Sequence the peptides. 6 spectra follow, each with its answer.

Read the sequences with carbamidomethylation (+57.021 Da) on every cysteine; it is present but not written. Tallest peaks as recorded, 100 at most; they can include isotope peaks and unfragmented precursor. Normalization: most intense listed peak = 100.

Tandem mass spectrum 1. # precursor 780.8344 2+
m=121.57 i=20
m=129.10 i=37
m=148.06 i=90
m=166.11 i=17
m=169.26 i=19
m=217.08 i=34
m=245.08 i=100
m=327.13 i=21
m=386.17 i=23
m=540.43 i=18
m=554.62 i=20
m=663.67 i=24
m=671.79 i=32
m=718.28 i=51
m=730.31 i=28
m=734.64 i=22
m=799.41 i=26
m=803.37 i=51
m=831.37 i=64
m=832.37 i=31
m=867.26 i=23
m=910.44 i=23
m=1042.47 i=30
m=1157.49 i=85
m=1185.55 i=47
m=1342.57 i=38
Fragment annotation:
148.06  y1
730.31  y7
1185.55  y11
245.08  b2
718.28  b6
831.37  b7
1042.47  b9
1157.49  b10
1342.57  b12
671.79  b12 2+
386.17  y4-H2O
217.08  a2
803.37  a7
327.13  int(PND)
832.37  b7 M+1
Matches:
#1 DEMGERLPNDQGAE, firm, 99%

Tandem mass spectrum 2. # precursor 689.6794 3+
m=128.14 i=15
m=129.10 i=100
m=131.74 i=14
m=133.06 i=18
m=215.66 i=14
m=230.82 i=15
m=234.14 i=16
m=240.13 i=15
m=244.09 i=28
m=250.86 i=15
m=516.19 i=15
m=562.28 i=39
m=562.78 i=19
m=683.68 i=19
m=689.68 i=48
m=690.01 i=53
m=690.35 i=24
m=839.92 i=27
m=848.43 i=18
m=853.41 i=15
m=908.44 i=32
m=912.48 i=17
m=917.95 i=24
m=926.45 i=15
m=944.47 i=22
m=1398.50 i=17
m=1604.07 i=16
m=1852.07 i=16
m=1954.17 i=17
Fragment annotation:
234.14  y2
908.44  y8
562.28  y10 2+
848.43  y15 2+
912.48  y16 2+
244.09  b2
944.47  b8
853.41  b15 2+
683.68  precursor-H2O 3+
689.68  precursor 3+
562.78  y10 2+ M+1
690.01  precursor 3+ M+1
690.35  precursor 3+ M+2
Matches:
#1 DQKTEKVDSKSDKSEQKS, good, 90%

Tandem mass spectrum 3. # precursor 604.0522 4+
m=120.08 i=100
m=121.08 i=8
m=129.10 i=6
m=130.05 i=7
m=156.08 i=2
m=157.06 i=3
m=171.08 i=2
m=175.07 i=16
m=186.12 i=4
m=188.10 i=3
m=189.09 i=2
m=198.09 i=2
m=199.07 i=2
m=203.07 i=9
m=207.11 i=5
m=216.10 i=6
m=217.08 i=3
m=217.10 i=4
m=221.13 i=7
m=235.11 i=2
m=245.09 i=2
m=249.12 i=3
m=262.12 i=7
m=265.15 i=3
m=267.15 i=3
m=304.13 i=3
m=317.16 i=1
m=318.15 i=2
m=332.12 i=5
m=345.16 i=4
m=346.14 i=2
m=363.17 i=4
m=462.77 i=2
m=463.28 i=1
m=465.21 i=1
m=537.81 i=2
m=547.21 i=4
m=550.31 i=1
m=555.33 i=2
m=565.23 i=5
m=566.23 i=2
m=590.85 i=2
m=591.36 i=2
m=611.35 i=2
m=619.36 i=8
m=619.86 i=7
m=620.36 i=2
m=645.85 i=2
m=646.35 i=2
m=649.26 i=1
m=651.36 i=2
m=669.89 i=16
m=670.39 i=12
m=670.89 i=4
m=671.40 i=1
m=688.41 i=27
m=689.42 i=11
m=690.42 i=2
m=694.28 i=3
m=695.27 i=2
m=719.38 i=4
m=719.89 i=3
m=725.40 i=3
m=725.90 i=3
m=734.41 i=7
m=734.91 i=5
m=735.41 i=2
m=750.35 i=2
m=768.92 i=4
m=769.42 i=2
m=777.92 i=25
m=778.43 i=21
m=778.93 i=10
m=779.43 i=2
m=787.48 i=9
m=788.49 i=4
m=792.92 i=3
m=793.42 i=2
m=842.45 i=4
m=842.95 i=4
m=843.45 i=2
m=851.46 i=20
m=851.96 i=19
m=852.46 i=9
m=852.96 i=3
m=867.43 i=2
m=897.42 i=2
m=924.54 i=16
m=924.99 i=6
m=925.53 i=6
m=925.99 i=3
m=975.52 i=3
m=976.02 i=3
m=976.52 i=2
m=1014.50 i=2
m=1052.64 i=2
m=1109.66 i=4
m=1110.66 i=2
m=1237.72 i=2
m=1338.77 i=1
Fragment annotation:
265.15  y2
688.41  y6
787.48  y7
924.54  y8
462.77  y8 2+
1052.64  y9
1109.66  y10
555.33  y10 2+
590.85  y11 2+
1237.72  y12
619.36  y12 2+
1338.77  y13
669.89  y13 2+
734.41  y14 2+
777.92  y15 2+
851.46  y16 2+
924.99  y17 2+
975.52  y18 2+
203.07  b2
565.23  b5
725.40  y14-H2O 2+
768.92  y15-H2O 2+
842.45  y16-H2O 2+
332.12  b3-H2O
547.21  b5-H2O
694.28  b6-H2O
695.27  b6-NH3
175.07  a2
186.12  int(GK)
188.10  int(NT-CO)
189.09  int(SE-CO)
198.09  int(NT-H2O)
199.07  int(SE-H2O)
207.11  int(SF-CO)
216.10  int(NT)
217.08  int(SE)
217.10  int(SF-H2O)
221.13  int(TF-CO)
235.11  int(SF)
249.12  int(TF)
262.12  int(FN)
345.16  int(FNT-H2O)
363.17  int(FNT)
120.08  Imm-F
121.08  Imm-F M+1
463.28  y8 2+ M+1
566.23  b5 M+1
591.36  y11 2+ M+1
619.86  y12 2+ M+1
620.36  y12 2+ M+2
670.39  y13 2+ M+1
670.89  y13 2+ M+2
671.40  y13 2+ M+3
689.42  y6 M+1
690.42  y6 M+2
725.90  y14-H2O 2+ M+1
734.91  y14 2+ M+1
735.41  y14 2+ M+2
769.42  y15-H2O 2+ M+1
778.43  y15 2+ M+1
778.93  y15 2+ M+2
779.43  y15 2+ M+3
788.49  y7 M+1
842.95  y16-H2O 2+ M+1
843.45  y16-H2O 2+ M+2
851.96  y16 2+ M+1
852.46  y16 2+ M+2
852.96  y16 2+ M+3
976.02  y18 2+ M+1
976.52  y18 2+ M+2
1110.66  y10 M+1
Matches:
#1 DSFNTFFSETGAGKHVPRAVFV, firm, 99%

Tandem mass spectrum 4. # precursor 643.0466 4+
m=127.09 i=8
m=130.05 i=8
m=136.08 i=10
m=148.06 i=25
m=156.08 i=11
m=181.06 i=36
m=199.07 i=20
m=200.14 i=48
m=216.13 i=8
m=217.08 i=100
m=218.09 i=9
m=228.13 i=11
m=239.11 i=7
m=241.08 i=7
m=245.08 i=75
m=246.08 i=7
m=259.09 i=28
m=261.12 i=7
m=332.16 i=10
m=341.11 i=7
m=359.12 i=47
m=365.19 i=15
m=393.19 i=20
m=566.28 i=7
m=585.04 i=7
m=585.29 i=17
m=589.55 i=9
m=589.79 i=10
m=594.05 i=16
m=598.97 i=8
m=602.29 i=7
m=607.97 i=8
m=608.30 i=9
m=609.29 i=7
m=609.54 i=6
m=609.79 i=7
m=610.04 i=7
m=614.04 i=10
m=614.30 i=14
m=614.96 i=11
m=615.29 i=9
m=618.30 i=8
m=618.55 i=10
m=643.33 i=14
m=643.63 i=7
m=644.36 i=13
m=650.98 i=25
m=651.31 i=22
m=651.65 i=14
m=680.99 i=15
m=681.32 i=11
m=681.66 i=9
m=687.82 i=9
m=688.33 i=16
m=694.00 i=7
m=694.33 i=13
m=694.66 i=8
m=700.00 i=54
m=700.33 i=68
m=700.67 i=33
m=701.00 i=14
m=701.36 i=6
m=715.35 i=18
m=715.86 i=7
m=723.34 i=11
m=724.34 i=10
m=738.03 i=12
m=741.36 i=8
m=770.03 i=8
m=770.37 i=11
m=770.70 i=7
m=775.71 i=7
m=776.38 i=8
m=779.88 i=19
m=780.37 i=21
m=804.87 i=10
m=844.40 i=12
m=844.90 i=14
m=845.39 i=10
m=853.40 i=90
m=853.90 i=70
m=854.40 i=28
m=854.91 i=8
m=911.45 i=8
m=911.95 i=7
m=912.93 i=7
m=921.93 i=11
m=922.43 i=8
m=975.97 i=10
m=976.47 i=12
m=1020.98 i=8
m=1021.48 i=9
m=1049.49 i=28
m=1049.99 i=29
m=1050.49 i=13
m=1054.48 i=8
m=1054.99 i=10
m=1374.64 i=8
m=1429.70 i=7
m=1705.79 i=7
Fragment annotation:
148.06  y1
1374.64  y11
687.82  y11 2+
723.34  y12 2+
804.87  y13 2+
1705.79  y14
853.40  y14 2+
921.93  y15 2+
614.96  y15 3+
1020.98  y17 2+
680.99  y17 3+
1049.49  y18 2+
700.00  y18 3+
775.71  y20 3+
614.30  y21 4+
245.08  b2
359.12  b3
130.05  y1-H2O
259.09  y2-H2O
844.40  y14-H2O 2+
341.11  b3-H2O
217.08  a2
200.14  int(NI-CO)
216.13  int(KS)
228.13  int(NI)
239.11  int(TH)
261.12  int(PY)
332.16  int(PYA)
393.19  int(GPTH)
566.28  int(PYAPH)
694.33  int(PYAPHQ)
136.08  Imm-Y
218.09  a2 M+1
246.08  b2 M+1
615.29  y15 3+ M+1
681.32  y17 3+ M+1
681.66  y17 3+ M+2
700.33  y18 3+ M+1
700.67  y18 3+ M+2
701.00  y18 3+ M+3
853.90  y14 2+ M+1
854.40  y14 2+ M+2
854.91  y14 2+ M+3
922.43  y15 2+ M+1
1021.48  y17 2+ M+1
1049.99  y18 2+ M+1
1050.49  y18 2+ M+2
Matches:
#1 DENIGPTHPYAPHQRKSNSYEE, firm, 99%

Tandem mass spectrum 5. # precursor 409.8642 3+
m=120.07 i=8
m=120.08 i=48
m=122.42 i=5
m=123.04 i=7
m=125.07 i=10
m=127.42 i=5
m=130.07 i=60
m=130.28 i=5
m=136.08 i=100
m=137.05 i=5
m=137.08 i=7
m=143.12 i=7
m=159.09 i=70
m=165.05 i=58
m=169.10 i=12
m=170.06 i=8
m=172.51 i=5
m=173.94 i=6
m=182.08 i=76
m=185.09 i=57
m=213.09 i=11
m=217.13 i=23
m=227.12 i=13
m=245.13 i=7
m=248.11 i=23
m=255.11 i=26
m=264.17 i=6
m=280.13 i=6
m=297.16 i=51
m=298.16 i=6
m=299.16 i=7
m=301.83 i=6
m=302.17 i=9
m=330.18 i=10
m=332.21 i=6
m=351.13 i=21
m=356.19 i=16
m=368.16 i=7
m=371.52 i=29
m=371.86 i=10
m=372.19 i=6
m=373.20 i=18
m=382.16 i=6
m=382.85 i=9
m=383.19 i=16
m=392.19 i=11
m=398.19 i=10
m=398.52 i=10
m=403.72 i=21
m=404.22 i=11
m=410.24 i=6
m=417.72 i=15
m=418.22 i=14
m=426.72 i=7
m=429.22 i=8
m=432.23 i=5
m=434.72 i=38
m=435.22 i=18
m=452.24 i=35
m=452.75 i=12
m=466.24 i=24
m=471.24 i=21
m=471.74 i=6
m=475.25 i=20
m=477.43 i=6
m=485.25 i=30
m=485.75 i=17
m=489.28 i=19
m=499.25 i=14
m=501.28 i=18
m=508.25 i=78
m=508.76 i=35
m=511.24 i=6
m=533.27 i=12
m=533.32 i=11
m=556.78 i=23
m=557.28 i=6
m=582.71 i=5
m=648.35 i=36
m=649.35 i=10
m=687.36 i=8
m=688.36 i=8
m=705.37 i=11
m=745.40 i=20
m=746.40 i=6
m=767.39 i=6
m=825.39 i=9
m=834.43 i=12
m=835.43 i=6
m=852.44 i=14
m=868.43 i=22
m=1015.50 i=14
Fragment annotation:
182.08  y1
368.16  y2
767.39  y5
868.43  y6
434.72  y6 2+
1015.50  y7
508.25  y7 2+
556.78  y8 2+
371.52  y8 3+
213.09  b2
745.40  b6
373.20  b6 2+
499.25  y7-H2O 2+
185.09  a2
217.13  int(PF-CO)
245.13  int(PF)
501.28  int(TRKD)
533.32  int(FTRK)
120.08  Imm-F
136.08  Imm-Y
159.09  Imm-W
137.08  Imm-Y M+1
371.86  y8 3+ M+1
372.19  y8 3+ M+2
435.22  y6 2+ M+1
508.76  y7 2+ M+1
557.28  y8 2+ M+1
746.40  b6 M+1
Matches:
#1 DPFTRKDWY, firm, 99%

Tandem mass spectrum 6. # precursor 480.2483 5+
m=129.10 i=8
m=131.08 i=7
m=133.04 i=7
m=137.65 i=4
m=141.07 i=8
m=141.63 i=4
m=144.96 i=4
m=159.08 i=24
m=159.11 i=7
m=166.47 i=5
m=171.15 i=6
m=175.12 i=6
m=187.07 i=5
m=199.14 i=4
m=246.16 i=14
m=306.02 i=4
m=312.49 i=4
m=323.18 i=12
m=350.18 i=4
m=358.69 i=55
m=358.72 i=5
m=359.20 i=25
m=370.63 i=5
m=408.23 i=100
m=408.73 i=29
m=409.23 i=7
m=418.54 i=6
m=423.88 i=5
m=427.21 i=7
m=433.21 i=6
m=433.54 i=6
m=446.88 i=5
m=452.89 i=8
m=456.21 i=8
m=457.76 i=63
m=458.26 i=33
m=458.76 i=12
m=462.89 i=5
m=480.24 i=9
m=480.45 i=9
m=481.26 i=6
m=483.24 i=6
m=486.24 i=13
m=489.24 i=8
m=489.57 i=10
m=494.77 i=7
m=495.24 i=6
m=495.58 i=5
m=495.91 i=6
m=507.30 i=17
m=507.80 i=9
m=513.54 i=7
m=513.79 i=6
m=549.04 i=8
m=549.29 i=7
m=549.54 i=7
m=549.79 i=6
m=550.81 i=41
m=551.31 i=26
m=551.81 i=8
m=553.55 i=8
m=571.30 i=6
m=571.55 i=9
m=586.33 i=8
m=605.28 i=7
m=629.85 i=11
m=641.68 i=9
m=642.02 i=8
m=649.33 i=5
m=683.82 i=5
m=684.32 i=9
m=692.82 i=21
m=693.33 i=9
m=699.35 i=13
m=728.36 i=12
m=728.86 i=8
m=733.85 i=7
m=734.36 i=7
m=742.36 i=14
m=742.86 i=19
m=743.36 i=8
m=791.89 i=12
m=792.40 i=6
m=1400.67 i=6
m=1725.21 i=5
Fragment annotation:
175.12  y1
246.16  y2
323.18  y6 2+
358.69  y7 2+
408.23  y8 2+
457.76  y9 2+
507.30  y10 2+
550.81  y11 2+
586.33  y12 2+
629.85  y13 2+
641.68  y18 3+
187.07  b2
433.21  b11 3+
692.82  b12 2+
742.36  b13 2+
495.24  b13 3+
791.89  b14 2+
699.35  y7-NH3
350.18  y7-NH3 2+
605.28  b10-NH3 2+
683.82  b12-H2O 2+
733.85  b13-NH3 2+
159.08  a2
171.15  int(VV-CO)
199.14  int(VV)
133.04  Imm-C(cam)
359.20  y7 2+ M+1
408.73  y8 2+ M+1
409.23  y8 2+ M+2
433.54  b11 3+ M+1
458.26  y9 2+ M+1
458.76  y9 2+ M+2
495.58  b13 3+ M+1
495.91  b13 3+ M+2
507.80  y10 2+ M+1
551.31  y11 2+ M+1
551.81  y11 2+ M+2
642.02  y18 3+ M+1
684.32  b12-H2O 2+ M+1
693.33  b12 2+ M+1
734.36  b13-NH3 2+ M+1
742.86  b13 2+ M+1
743.36  b13 2+ M+2
792.40  b14 2+ M+1
Matches:
#1 DACKNERKHSASVVVAGGREAR, firm, 99%

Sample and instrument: organism=Trichoplusia ni. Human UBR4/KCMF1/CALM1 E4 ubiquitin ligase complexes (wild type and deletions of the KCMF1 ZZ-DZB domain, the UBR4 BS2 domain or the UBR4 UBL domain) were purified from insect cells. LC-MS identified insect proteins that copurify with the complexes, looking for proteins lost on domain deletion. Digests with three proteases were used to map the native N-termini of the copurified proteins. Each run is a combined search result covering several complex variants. The protein sample was treated with Asp-N for digestion. Fragment spectra were generated by HCD and measured on Orbitrap Exploris 480.